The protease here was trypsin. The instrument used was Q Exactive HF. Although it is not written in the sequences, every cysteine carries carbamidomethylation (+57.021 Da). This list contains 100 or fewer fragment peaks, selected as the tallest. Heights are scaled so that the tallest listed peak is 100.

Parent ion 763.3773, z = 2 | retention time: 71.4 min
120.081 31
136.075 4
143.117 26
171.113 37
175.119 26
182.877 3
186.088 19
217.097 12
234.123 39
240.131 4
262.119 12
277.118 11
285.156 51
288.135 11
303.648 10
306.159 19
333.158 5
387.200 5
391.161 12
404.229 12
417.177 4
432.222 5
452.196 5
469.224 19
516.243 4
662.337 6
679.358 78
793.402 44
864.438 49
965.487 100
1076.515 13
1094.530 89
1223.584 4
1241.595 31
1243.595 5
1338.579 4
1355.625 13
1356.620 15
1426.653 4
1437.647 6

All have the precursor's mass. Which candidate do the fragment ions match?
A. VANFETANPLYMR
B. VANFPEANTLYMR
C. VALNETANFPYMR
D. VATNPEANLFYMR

Candidate A: VANFETANPLYMR.

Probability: 99%
Fragment matches: imm. F 120.081, imm. Y 136.075, a2 143.117, b2 171.113, y1 175.119, internal-AN 186.088, internal-NF-CO 234.123, internal-NF 262.119, internal-FE 277.118, b3 285.156, y2 306.159, internal-ANF 333.158, internal-NFE 391.161, a4 404.229, b4 432.222, y3-NH3 452.196, y3 469.224, y5-NH3 662.337, y5 679.358, y6 793.402, y7 864.438, y8 965.487, y9-H2O 1076.515, y9 1094.530, y10-H2O 1223.584, y10 1241.595